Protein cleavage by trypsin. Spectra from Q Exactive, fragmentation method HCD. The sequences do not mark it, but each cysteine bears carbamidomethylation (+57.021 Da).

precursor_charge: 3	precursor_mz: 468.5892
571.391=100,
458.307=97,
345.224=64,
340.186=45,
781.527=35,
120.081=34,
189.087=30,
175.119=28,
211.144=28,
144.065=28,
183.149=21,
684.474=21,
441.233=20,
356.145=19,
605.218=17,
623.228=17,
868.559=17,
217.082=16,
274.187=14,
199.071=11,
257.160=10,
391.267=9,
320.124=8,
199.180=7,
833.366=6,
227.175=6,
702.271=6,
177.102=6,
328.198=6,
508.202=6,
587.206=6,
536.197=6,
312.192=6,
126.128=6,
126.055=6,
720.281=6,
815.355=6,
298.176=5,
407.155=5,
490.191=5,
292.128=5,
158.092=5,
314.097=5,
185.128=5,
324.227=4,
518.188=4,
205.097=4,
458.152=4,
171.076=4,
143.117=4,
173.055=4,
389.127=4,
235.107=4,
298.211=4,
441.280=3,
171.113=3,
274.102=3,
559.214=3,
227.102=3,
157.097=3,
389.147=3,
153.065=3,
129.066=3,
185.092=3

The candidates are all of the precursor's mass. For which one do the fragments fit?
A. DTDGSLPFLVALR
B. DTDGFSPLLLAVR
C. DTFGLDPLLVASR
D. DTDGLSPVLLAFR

B fits best. In terms of matched b and y ions, the counts are 6 for A, 15 for B, 2 for C and 3 for D.

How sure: 99%
Peak assignments: 120.081 -> imm F; 143.117 -> internal-AV-CO; 157.097 -> internal-SP-CO; 158.092 -> y1-NH3; 171.113 -> internal-AV; 173.055 -> internal-DG; 175.119 -> y1; 177.102 -> internal-GF-CO; 183.149 -> internal-PL-CO; 185.092 -> internal-SP; 185.128 -> internal-LA; 189.087 -> a2; 199.071 -> b2-H2O; 199.180 -> internal-LL-CO; 205.097 -> internal-GF; 211.144 -> internal-PL; 217.082 -> b2; 227.175 -> internal-LL; 235.107 -> internal-FS; 257.160 -> y2-NH3; 274.102 -> internal-TDG; 274.187 -> y2; 292.128 -> internal-GFS; 298.176 -> internal-SPL; 298.211 -> internal-LLA; 314.097 -> b3-H2O; 320.124 -> internal-DGF; 324.227 -> internal-PLL; 328.198 -> y3-NH3; 345.224 -> y3; 389.127 -> b4; 391.267 -> y7++; 407.155 -> internal-DGFS; 441.280 -> y4-NH3; 458.307 -> y4; 508.202 -> a5; 518.188 -> b5-H2O; 536.197 -> b5; 571.391 -> y5; 605.218 -> b6-H2O; 623.228 -> b6; 684.474 -> y6; 702.271 -> b7-H2O; 720.281 -> b7; 781.527 -> y7; 815.355 -> b8-H2O; 833.366 -> b8; 868.559 -> y8